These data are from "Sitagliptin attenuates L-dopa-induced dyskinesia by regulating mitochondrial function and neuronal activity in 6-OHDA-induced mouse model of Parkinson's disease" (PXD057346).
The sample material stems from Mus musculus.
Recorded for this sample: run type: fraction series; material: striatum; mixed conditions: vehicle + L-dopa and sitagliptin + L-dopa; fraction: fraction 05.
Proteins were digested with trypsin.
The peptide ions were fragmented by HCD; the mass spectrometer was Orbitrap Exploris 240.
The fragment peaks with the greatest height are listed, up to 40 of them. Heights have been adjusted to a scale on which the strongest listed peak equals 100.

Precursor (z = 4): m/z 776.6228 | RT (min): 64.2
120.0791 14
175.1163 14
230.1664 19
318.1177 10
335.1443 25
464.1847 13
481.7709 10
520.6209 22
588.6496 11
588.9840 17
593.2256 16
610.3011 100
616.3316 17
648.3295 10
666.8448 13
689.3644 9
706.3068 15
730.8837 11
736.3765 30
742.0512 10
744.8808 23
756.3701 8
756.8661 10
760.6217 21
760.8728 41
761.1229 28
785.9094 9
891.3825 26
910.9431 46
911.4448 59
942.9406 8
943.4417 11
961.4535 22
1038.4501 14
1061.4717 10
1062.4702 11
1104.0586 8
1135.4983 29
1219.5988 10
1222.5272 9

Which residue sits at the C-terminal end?
Arginine, R.

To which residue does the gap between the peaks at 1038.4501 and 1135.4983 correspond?
With a residue mass of 97.0528, proline (P) matches the gap of 97.0482.

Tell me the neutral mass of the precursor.
Applying (m/z − 1.00728) × 4 yields 3102.462 Da.

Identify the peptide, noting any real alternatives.
* (+229.16)-K(+229.16)C(+57.02)NENDIRVM(+15.99)FSPFGQIEEC(+57.02)R	firm

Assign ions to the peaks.
120.08 [immonium F]; 175.12 [y1]; 230.17 [cleaved tag]; 318.12 [y2-NH3]; 335.14 [y2]; 464.18 [y3]; 593.23 [y4]; 610.30 [b6(2+)]; 666.84 [b7(2+)]; 706.31 [y5]; 736.38 [b8-NH3(2+)]; 760.62 [parent-CH4SO(4+)]; 760.87 [parent-CH4SO(4+) M+1]; 761.12 [parent-CH4SO(4+) M+2]; 785.91 [b9-NH3(2+)]; 891.38 [y7]; 910.94 [y15-CH4SO(2+)]; 911.44 [y15-CH4SO(2+) M+1]; 942.94 [y15(2+)]; 943.44 [y15(2+) M+1]; 1038.45 [y8]; 1135.50 [y9]; 1219.60 [b6]; 1222.53 [y10]

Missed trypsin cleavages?
2 found, after K1 and R8.

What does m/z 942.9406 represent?
m/z 942.9406, ion y15(2+), the last 15 residues (IRVMFSPFGQIEECR), charge 2+.